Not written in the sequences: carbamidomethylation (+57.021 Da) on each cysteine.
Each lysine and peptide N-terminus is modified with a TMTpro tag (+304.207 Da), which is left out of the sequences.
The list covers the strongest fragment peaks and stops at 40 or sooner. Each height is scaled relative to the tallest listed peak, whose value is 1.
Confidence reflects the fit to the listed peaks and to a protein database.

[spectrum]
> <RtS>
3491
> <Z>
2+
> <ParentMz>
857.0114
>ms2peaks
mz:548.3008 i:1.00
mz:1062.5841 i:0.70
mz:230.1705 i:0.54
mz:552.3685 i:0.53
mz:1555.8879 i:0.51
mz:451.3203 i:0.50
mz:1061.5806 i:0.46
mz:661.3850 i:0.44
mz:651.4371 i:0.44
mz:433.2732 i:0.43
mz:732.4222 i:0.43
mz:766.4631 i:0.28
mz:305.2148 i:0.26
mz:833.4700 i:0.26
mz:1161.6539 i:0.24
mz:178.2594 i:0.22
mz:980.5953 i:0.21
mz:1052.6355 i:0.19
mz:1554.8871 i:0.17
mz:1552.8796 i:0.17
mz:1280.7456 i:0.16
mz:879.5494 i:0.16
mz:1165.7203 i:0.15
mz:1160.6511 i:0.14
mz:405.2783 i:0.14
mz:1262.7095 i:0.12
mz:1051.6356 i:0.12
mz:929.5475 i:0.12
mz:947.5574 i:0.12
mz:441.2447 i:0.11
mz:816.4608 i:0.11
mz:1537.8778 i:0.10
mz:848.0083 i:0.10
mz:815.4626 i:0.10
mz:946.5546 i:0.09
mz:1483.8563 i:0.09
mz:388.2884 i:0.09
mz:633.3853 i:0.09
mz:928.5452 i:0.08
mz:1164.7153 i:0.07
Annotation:
451.3203,y1 +K
552.3685,y2 +T
651.4371,y3 +V
766.4631,y4 +D
879.5494,y5 +L
980.5953,y6 +T
1051.6356,y7 +A
1164.7153,y8 +L
433.2732,b1 +Q
548.3008,b2 +D
661.3850,b3 +L
732.4222,b4 +A
833.4700,b5 +T
946.5546,b6 +L
1061.5806,b7 +D
1160.6511,b8 +V
1262.7095,y9-NH3
815.4626,b5-H2O
928.5452,b6-H2O
405.2783,a1
633.3853,a3
305.2148,cleaved tag
816.4608,b5-H2O isotope
929.5475,b6-H2O isotope
947.5574,b6 isotope
1052.6355,y7 isotope
1062.5841,b7 isotope
1161.6539,b8 isotope
1165.7203,y8 isotope
Rank 1: QDLATLDVTK at M+1 (fairly confident, 90%)
Modified residues: only the fixed ones
Theoretical neutral mass: 1711.0013 Da
Share of listed intensity explained: 78%
Backbone bonds with an ion: 9 of 9
Residues whose order the peaks leave open: none

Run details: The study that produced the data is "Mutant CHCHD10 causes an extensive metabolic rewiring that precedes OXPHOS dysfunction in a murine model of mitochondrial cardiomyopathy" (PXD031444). This one is from Mus musculus. The sample: material: heart. Digestion protease: trypsin. These are HCD spectra acquired on Orbitrap Fusion Lumos.